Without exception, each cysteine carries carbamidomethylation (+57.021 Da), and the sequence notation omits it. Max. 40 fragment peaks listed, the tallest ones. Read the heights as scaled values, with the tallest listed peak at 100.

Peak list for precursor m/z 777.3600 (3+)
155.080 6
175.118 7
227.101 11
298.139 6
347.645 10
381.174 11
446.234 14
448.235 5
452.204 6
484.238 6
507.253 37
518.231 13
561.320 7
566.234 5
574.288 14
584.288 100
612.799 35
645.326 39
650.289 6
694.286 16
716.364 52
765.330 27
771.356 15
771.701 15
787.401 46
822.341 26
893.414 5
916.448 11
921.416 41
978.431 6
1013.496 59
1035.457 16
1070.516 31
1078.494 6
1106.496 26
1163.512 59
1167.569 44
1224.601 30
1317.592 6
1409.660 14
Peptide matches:
1) HEGQNQAGVGGAGPGPEAAAQAAQ[Deamidated]R 0.95
Molecular formula: C94H148N34O36
Matched intensity: 96%
Source protein: Serine/threonine-protein kinase H2 (PSKH2, Q96QS6)
Protein positions: 21-45
Taxon: Homo sapiens
Precursor neutral mass: 2329.058 Da
Ion assignments: 584.288 = y12++, 1013.496 = y10, 1163.512 = b13, 716.364 = y7, 787.401 = y8, 1167.569 = y12, 921.416 = b9, 645.326 = y6, 507.253 = y10++, 612.799 = y13++, 1070.516 = y11, 1224.601 = y13, 765.330 = b7, 822.341 = b8, 1106.496 = b12, 1035.457 = b11, 694.286 = b6, 771.356 = precursor-H2O+++, 446.234 = y4, 1409.660 = y16, 574.288 = y5, 518.231 = b11++, 227.101 = internal PE, 381.174 = internal PGPE, 916.448 = y9, 347.645 = b6++, 175.118 = y1, 155.080 = internal GP, 650.289 = b15-H2O++, 1078.494 = b24++, 978.431 = b10, 298.139 = internal PEA, 1317.592 = b15, 452.204 = b9-H2O++, 893.414 = a9, 566.234 = b5

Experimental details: Source species: Homo sapiens. Proteolysis: trypsin. Fragmentation type: HCD.